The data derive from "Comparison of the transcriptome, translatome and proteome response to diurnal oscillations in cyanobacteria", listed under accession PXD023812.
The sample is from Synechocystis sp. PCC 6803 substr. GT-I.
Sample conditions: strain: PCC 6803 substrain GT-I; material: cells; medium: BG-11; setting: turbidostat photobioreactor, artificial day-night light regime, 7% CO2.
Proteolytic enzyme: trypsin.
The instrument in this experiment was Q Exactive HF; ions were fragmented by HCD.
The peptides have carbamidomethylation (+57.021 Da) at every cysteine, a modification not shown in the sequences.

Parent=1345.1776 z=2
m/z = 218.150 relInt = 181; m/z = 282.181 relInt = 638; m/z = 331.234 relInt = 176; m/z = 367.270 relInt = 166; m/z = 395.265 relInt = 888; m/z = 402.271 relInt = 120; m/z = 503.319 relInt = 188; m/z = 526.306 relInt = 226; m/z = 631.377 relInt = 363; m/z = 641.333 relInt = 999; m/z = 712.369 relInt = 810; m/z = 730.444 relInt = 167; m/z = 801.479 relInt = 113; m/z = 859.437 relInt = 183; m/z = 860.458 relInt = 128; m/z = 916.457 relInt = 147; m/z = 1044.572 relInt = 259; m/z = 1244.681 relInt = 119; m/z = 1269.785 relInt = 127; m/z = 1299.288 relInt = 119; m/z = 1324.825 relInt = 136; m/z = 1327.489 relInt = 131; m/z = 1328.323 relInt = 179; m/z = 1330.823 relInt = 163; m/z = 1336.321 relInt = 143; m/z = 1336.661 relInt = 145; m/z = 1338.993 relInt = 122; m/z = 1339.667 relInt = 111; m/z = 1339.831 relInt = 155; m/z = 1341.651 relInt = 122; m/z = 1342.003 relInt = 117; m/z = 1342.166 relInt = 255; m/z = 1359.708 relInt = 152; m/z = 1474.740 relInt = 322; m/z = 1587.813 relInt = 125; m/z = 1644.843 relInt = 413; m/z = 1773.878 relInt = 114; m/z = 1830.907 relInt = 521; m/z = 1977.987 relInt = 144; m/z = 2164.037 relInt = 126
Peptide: [+26.0157]-VGVIMDAFGEGLDDTVNEAVQTAIAK
Probability: 0.90
Modifications: an acetaldehyde adduct on the N-terminus | Monoisotopic mass: 2688.3316 Da | Error: +3.3 ppm | Intensity explained: 80% | From protein: Glutamyl-tRNA(Gln) amidotransferase subunit A (gatA, P73558) | Location: 257-282 | Protein's organism: Synechocystis sp.
What each peak is: y2 218.15; b3 282.18; y3 331.23; a4 367.27; b4 395.27; y4 402.27; y5 503.32; b5 526.31; y6 631.38; b6 641.33; b7 712.37; y7 730.44; y8 801.48; b8 859.44; b9 916.46; y10 1044.57; y12 1244.68; precursor-NH3 2+ 1336.66; y13 1359.71; y14 1474.74; y15 1587.81; y16 1644.84; y17 1773.88; y18 1830.91; y19 1977.99; y21 2164.04